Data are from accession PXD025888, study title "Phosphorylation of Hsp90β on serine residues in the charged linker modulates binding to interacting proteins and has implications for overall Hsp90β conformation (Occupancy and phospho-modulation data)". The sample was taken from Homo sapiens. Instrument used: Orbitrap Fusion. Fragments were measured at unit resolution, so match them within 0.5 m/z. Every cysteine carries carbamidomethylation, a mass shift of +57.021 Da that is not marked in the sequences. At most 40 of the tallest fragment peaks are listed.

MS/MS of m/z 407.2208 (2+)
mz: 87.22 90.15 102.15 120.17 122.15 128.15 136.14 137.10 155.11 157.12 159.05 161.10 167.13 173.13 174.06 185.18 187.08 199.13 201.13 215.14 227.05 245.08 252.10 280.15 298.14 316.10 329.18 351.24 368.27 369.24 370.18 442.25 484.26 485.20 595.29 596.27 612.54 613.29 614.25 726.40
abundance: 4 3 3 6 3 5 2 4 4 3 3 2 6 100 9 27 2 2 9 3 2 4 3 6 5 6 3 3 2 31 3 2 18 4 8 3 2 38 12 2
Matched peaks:
167.13	y1-H2O
173.13	a2
185.18	y1
201.13	b2
280.15	y2-H2O
351.24	y3-H2O
369.24	y3
370.18	y3 M+1
484.26	y4
485.20	y4 M+1
595.29	y5-H2O
613.29	y5
614.25	y5 M+1
726.40	y6
Likeliest peptide: SLEDALR[Label:13C(6)15N(4)]
Confidence: very strong, 99%
Competing matches: none close
Elemental formula: C27[13C]6H58N6[15N]4O13; Bond coverage: 5 of 6; Precursor neutral mass: 812.427 Da; Order not fixed by the main ion series: A5-L6